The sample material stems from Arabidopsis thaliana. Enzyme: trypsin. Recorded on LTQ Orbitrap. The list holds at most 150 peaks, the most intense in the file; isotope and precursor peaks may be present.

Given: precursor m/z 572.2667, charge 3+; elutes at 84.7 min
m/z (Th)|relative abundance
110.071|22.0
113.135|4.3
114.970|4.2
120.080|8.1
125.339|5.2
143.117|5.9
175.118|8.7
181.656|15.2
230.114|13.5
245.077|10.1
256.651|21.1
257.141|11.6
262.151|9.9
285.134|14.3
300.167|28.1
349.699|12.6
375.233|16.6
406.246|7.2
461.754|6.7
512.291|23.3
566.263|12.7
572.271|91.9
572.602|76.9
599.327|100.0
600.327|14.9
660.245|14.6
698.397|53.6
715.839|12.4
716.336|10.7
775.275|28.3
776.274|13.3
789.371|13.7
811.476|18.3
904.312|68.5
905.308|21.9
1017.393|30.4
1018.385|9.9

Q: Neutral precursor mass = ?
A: It comes to 1713.778 Da, via (m/z − 1.00728) × 3.

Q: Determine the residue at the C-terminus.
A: Arginine, R.

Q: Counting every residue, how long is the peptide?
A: Its length is 14 residues.

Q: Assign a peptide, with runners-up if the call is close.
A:
* HFDMEDELVSHISR (0.99)

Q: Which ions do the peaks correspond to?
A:
175.118	y1
262.151	y2
375.233	y3
512.291	y4
256.651	y4++
599.327	y5
300.167	y5++
698.397	y6
349.699	y6++
811.476	y7
406.246	y7++
715.839	y12++
789.371	y13++
285.134	b2
660.245	b5
775.275	b6
904.312	b7
1017.393	b8
461.754	y8-H2O++
257.141	a2
566.263	p-H2O+++
572.271	p+++
245.077	ED internal
110.071	imm. H
120.080	imm. F
572.602	p+++ 13C
600.327	y5 13C
716.336	y12++ 13C
776.274	b6 13C
905.308	b7 13C